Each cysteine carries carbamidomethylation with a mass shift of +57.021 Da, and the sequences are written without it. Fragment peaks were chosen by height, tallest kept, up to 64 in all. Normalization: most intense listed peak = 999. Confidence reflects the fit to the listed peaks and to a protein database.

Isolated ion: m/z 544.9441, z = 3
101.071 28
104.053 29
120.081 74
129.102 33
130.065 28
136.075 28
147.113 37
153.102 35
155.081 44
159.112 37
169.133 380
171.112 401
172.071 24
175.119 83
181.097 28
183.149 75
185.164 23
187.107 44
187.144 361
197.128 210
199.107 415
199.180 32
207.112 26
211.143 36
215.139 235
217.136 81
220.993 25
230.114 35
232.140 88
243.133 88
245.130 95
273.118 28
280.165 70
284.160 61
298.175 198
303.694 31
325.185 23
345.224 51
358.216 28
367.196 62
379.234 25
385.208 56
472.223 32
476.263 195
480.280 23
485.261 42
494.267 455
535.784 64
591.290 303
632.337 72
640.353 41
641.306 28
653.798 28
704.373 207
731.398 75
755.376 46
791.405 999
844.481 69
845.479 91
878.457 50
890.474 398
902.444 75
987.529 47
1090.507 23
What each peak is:
m/z 175.119: y_1 +R
m/z 640.353: y_5
m/z 755.376: y_6 +D
m/z 902.444: y_7 +F
m/z 1090.507: y_9 +GM
m/z 215.139: b_2 +TL
m/z 197.128: b_2-H2O
m/z 187.144: a_2
m/z 104.053: imm M
m/z 120.081: imm F
Candidates, best first:
1. TLITNGMFDNTHIR 90%
Calculated monoisotopic mass: 1631.8090 Da | Explained intensity: 16% | Precursor neutral mass: 1631.810 Da | Order not fixed by the main ion series: T1-L2, I3-N5, G6-M7, N10-I13
Further peaks fit a co-eluting peptide: TPVSLDMLGR (2+), giving b_2 199.107, y_2 232.140, b_3 298.175, y_3 345.224, b_4 385.208, y_4 476.263, y_5 591.290, y_6 704.373, y_7 791.405, y_8 890.474, y_9 987.529

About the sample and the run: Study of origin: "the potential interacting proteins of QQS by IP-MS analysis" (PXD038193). Sampled organism(s): Arabidopsis thaliana. Conditions of this sample: material: anthers; time: flower stage 12-15; genotype: wild type; extract: anti-FLAG immunoprecipitation. Enzyme used for proteolysis: trypsin. The spectra come from LTQ, and fragmentation was by HCD.